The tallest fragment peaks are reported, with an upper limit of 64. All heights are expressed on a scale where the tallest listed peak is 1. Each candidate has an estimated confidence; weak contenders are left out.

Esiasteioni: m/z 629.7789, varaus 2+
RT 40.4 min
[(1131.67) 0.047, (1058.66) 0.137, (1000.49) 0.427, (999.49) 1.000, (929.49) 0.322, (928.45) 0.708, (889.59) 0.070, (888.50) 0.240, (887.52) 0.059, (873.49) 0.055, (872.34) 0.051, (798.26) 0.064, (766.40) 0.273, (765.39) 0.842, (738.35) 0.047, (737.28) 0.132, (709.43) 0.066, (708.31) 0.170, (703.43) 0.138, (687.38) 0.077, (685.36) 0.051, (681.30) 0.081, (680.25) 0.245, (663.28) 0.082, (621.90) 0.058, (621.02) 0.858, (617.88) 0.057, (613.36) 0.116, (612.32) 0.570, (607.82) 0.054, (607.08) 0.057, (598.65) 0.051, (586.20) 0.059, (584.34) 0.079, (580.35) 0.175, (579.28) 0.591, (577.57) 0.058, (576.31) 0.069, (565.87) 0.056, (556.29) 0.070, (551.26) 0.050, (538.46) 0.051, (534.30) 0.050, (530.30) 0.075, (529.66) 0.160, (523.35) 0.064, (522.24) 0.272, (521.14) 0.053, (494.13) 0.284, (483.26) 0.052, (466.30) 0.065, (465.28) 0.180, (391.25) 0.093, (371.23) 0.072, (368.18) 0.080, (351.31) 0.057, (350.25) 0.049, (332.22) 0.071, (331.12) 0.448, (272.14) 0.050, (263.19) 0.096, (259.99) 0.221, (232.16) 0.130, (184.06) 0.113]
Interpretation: (cam)-AMAYGEGPSYR (prob. 85%); or none of these (prob. 15%)
Elemental formula: C54H79N15O18S; Calculated monoisotopic mass: 1257.5448 Da; Error: -1.3 ppm; Cleavages seen: 7 of 10; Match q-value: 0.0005; Protein: 2,3-bisphosphoglycerate-independent phosphoglycerate mutase (gpmI, P39773); Protein positions: 204-214; Taxon: Bacillus subtilis
Ion assignments:
[(1131.67) 0.047 (n/a), (1058.66) 0.137 (n/a), (1000.49) 0.427 (y9 13C), (999.49) 1.000 (y9), (929.49) 0.322 (y8 13C), (928.45) 0.708 (y8), (889.59) 0.070 (n/a), (888.50) 0.240 (n/a), (887.52) 0.059 (n/a), (873.49) 0.055 (n/a), (872.34) 0.051 (n/a), (798.26) 0.064 (n/a), (766.40) 0.273 (y7 13C), (765.39) 0.842 (y7), (738.35) 0.047 (b7 13C), (737.28) 0.132 (b7), (709.43) 0.066 (y6 13C), (708.31) 0.170 (y6), (703.43) 0.138 (n/a), (687.38) 0.077 (n/a), (685.36) 0.051 (n/a), (681.30) 0.081 (b6 13C), (680.25) 0.245 (b6), (663.28) 0.082 (n/a), (621.90) 0.058 (n/a), (621.02) 0.858 (parent-H2O^2), (617.88) 0.057 (n/a), (613.36) 0.116 (n/a), (612.32) 0.570 (n/a), (607.82) 0.054 (n/a), (607.08) 0.057 (n/a), (598.65) 0.051 (n/a), (586.20) 0.059 (n/a), (584.34) 0.079 (n/a), (580.35) 0.175 (y5 13C), (579.28) 0.591 (y5), (577.57) 0.058 (n/a), (576.31) 0.069 (n/a), (565.87) 0.056 (y10^2), (556.29) 0.070 (n/a), (551.26) 0.050 (b5), (538.46) 0.051 (n/a), (534.30) 0.050 (n/a), (530.30) 0.075 (n/a), (529.66) 0.160 (n/a), (523.35) 0.064 (y4 13C), (522.24) 0.272 (y4), (521.14) 0.053 (n/a), (494.13) 0.284 (b4), (483.26) 0.052 (n/a), (466.30) 0.065 (n/a), (465.28) 0.180 (n/a), (391.25) 0.093 (n/a), (371.23) 0.072 (n/a), (368.18) 0.080 (n/a), (351.31) 0.057 (n/a), (350.25) 0.049 (n/a), (332.22) 0.071 (n/a), (331.12) 0.448 (b3), (272.14) 0.050 (n/a), (263.19) 0.096 (n/a), (259.99) 0.221 (b2), (232.16) 0.130 (a2), (184.06) 0.113 (n/a)]

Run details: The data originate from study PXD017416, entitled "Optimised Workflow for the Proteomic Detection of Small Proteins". Material from Bacillus subtilis subsp. subtilis str. 168 was analysed. Conditions of this sample: strain: 168 trp+; material: cells; extract: trypsin digest; method: LTQ Orbitrap Elite, CID. The sample was digested using trypsin. Ions fragmented via CID. Fragments were measured at unit resolution, so match them within 0.5 m/z.